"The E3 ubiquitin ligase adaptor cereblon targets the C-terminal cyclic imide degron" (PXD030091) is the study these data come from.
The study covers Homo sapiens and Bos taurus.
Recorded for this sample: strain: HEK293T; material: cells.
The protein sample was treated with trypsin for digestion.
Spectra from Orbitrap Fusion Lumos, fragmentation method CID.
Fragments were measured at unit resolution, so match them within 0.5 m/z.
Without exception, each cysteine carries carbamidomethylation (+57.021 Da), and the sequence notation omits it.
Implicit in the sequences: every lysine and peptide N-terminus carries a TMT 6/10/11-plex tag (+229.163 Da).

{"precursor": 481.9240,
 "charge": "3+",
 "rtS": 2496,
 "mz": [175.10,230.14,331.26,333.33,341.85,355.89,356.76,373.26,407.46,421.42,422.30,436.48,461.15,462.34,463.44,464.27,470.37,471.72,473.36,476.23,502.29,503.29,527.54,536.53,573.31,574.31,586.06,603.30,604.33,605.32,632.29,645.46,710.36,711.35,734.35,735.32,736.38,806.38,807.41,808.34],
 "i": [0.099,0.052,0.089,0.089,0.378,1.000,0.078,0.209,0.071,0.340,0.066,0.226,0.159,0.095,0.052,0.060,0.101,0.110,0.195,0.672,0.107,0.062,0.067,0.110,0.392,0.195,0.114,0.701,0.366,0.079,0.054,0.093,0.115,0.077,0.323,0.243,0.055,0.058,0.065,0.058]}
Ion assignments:
ion	m/z
y1+	175.10
b4++	355.89
y3+	373.26
b5++	421.42
y7++	436.48
b6++	471.72
precursor-H2O+++	476.23
y4+	502.29
b7++	536.53
b3+	573.31
b3+ isotope	574.31
b8++	586.06
y5+	603.30
y5+ isotope	604.33
b4+	710.36
y6+	734.35
Ranking:
1) QSQHMTEVVR, probability 99%
Formula: C57[13C]4H103N18[15N]O19S
Calculated mass: 1442.7503 Da
Intensity explained: 68%
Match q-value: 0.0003
Taxon: Homo sapiens
Neutral mass: 1442.750 Da
Residues the ladder does not order: Q1-Q3